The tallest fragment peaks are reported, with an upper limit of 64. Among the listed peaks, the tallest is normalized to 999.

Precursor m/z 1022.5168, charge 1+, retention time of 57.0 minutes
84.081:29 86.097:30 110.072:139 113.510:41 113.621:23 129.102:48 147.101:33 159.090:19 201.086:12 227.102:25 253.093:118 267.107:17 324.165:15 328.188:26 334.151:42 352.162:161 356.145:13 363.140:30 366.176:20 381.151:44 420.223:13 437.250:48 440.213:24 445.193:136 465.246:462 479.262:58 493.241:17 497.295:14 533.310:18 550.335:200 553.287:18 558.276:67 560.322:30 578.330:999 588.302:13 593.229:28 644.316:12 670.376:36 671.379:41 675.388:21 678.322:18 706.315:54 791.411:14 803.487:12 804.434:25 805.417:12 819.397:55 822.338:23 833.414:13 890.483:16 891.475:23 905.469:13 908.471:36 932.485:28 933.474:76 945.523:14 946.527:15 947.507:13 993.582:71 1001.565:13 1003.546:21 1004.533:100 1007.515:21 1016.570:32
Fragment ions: L/I immonium 86.097, H immonium 110.072, y2-H2O 201.086, internal PE 227.102, b2 253.093, a3 324.165, internal DVL 328.188, b3 352.162, internal PEE 356.145, a4 437.250, y4 445.193, b4 465.246, a5 550.335, y5 558.276, b5-H2O 560.322, b5 578.330, b6 675.388, a8 905.469, b8 933.474
Best match: HDVLLPEEA (confidence 99%)
PTMs: none
Precursor mass error: +1.5 ppm
Bond coverage: 6 of 8
Protein's organism: Homo sapiens
Residues the ladder does not order: H1-D2

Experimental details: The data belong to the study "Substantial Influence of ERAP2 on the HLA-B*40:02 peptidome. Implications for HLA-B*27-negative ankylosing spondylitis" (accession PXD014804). The sample was obtained from Homo sapiens. Sample conditions: strain: HMy2.C1R transfected with HLA-B*40:02; material: B lymphoblastoid cells; extract: HLA class I-bound peptides (W6/32 immunoaffinity, acid elution). Take into account that no protease digestion was applied to these peptides. Spectra were recorded on Q Exactive using HCD fragmentation.